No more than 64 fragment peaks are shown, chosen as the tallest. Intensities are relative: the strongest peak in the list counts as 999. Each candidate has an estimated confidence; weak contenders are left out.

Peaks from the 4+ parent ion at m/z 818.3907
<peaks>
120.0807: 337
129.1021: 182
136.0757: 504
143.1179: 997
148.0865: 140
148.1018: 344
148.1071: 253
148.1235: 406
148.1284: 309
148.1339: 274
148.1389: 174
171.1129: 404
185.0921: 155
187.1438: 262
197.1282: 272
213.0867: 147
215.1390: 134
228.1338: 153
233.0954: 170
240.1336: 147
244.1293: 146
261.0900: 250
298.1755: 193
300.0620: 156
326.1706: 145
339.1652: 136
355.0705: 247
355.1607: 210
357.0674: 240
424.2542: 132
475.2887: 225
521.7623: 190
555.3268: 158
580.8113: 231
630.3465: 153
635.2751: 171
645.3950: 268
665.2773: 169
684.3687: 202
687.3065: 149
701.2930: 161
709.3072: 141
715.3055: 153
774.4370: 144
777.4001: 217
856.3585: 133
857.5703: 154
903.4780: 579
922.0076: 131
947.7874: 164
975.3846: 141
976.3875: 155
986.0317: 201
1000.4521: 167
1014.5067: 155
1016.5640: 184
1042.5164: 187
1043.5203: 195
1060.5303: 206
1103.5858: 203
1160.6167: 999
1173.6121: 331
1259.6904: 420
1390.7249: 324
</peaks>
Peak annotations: 475.2887 y4, 645.3950 y6, 774.4370 y7, 903.4780 y8, 1016.5640 y9, 1103.5858 y10, 1160.6167 y11, 580.8113 y11++, 1259.6904 y12, 630.3465 y12++, 1390.7249 y13, 777.4001 y14++, 171.1129 b2, 129.1021 y1-H2O, 143.1179 a2, 233.0954 internal ME-CO, 244.1293 internal VGS, 261.0900 internal ME, 355.1607 internal PEQ, 120.0807 imm. F, 136.0757 imm. Y
Best hit: GIMEGEYDHLPEQAFYMVGSIEEAVEKAK
Confidence in the match: 90%
Mods: none; Molecular formula: C145H220N34O48S2; Explained intensity: 46%; Backbone bonds with an ion: 11 of 28; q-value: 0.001; Source protein: ATP synthase subunit beta (atpD, P0ABB6); Residues: 430-458; Organism: Escherichia coli

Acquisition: Origin (species): Escherichia coli. Sample conditions: run type: fraction series; strain: K12; material: cells; treatment: photo-leucine labelling and in-cell UV crosslinking; dose: 0.75 mM photo-leucine; time: 22 h growth; medium: M9 minimal medium with 0.2% glucose; extract: membrane fraction, crosslinked peptides enriched by SCX and SEC; fraction: SCX18_SEC6. Digestion protease: trypsin. Spectra were acquired on Orbitrap Fusion Lumos.